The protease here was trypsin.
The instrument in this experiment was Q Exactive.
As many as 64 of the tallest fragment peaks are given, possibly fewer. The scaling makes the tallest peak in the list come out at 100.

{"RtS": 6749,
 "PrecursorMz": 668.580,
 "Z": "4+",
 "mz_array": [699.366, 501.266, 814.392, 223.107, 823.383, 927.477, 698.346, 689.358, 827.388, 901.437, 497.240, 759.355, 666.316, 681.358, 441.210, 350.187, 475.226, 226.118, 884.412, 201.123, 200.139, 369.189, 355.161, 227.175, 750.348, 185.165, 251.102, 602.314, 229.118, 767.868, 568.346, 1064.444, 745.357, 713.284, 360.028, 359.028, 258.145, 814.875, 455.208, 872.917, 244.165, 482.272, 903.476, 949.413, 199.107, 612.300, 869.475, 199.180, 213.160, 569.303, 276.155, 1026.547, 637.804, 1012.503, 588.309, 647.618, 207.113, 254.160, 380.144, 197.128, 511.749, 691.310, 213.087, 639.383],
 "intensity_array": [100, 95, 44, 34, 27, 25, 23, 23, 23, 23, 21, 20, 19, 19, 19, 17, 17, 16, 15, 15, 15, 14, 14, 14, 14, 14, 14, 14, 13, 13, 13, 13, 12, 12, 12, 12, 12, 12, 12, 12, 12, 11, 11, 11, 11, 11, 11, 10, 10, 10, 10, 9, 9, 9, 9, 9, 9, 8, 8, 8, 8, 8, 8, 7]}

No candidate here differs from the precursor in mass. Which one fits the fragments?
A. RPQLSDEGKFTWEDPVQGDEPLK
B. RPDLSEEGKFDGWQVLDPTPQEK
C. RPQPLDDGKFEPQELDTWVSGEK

Chosen: B (RPDLSEEGKFDGWQVLDPTPQEK).

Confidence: 0.99
Peak annotations:
699.37,y6
501.27,y4
814.39,y7
823.38,b14 2+
927.48,y8
698.35,b6
827.39,b7
759.36,b13 2+
666.32,b12 2+
681.36,y6-H2O
350.19,y6 2+
226.12,int PQ
884.41,b8
201.12,int LS
369.19,b3
355.16,int PQE
750.35,b13-H2O 2+
185.17,int VL-CO
602.31,y5
229.12,int DL
258.15,y2-H2O
814.88,b14-NH3 2+
872.92,b15 2+
482.27,b4
199.11,int PT
213.16,int VL
569.30,b5
276.16,y2
1026.55,y9
637.80,b11 2+
1012.50,b9
254.16,b2
213.09,int PD